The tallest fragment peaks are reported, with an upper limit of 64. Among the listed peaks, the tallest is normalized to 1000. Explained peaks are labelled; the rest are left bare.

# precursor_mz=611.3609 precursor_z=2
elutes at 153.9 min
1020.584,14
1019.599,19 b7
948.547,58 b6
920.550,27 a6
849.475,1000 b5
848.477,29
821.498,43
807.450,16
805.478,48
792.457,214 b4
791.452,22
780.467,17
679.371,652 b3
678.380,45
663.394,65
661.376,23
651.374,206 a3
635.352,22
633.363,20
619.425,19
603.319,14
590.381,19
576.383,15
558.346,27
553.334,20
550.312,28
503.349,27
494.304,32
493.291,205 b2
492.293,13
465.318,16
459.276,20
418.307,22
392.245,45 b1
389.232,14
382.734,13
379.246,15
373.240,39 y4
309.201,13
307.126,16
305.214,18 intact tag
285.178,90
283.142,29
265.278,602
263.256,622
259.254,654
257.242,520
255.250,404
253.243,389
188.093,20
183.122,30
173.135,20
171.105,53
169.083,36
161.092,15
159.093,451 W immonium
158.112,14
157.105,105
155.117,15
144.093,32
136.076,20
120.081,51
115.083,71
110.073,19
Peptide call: [+304.2071]-STWLGVAAL, 98%
Formula: C51[13C]7H93N11[15N]2O15
Calculated monoisotopic mass: 1220.7090 Da
Precursor mass error: -1.4 ppm
Matched intensity: 39%
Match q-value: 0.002
Measured neutral mass: 1220.707 Da
Cleavage: one end was not made by the enzyme
Order not fixed by the main ion series: A8-L9

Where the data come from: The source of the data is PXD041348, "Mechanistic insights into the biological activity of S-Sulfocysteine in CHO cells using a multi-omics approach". The sample is from Cricetulus griseus. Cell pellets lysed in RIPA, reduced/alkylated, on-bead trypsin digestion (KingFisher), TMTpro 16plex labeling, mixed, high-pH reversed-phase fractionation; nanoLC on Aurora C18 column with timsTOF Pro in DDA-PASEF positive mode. The sample: run type: fraction series; strain: CHO-K1 GS; material: cells; extract: tryptic peptides, high pH reversed-phase fraction; fraction: fraction 4. Enzymatic digestion was performed using trypsin. For these measurements the instrument was timsTOF Pro.